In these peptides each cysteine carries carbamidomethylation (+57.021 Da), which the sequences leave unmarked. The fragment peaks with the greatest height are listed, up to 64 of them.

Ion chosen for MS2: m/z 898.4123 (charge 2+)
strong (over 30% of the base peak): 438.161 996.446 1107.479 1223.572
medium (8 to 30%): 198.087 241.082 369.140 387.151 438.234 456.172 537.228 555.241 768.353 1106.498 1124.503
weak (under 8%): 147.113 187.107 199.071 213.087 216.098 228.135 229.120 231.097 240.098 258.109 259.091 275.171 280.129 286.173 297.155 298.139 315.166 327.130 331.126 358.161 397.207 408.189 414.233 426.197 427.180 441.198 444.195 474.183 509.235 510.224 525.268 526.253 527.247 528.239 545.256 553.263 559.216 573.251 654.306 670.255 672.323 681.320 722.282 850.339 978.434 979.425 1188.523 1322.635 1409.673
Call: EEQSVVQPMSQDYGAK - 0.99
Mods: none
Elemental formula: C75H118N20O29S
Mass error: +0.3 ppm
Share of listed intensity explained: 79%
Source protein: 40S ribosomal protein S3 (BJF96_g4548, A0A2J8CNG2)
Observed mass: 1794.810 Da
What each peak is: 147.11 -> y1; 187.11 -> SV internal; 198.09 -> QS-H2O internal; 216.10 -> QS internal; 228.14 -> VQ internal; 231.10 -> a2; 240.10 -> EQ-H2O internal; 241.08 -> b2-H2O; 258.11 -> EQ internal; 259.09 -> b2; 275.17 -> y3; 297.16 -> QSV-H2O internal; 315.17 -> QSV internal; 331.13 -> SQD internal; 369.14 -> b3-H2O; 387.15 -> b3; 414.23 -> QSVV internal; 438.23 -> y4; 441.20 -> y8-H2O^2; 456.17 -> b4-H2O; 474.18 -> b4; 545.26 -> a5; 553.26 -> y5; 555.24 -> b5-H2O; 559.22 -> PMSQD internal; 573.25 -> b5; 654.31 -> b6-H2O; 672.32 -> b6; 681.32 -> y6; 722.28 -> PMSQDY internal; 768.35 -> y7; 978.43 -> y9-H2O; 979.43 -> y9-NH3; 996.45 -> y9; 1106.50 -> y10-H2O; 1107.48 -> y10-NH3; 1124.50 -> y10; 1223.57 -> y11; 1322.64 -> y12; 1409.67 -> y13

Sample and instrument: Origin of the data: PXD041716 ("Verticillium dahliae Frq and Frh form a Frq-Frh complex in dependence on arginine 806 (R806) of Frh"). Sample: Verticillium dahliae JR2. Experimental condition: strain: JR2; material: mycelium; medium: simulated xylem medium; time: 2 days; extract: GFP pull-down eluate. Cleaved with trypsin. Note that the instrument was Q Exactive HF. The peak lists were processed by MaxQuant, which moves fragments of known charge to their 1+ m/z.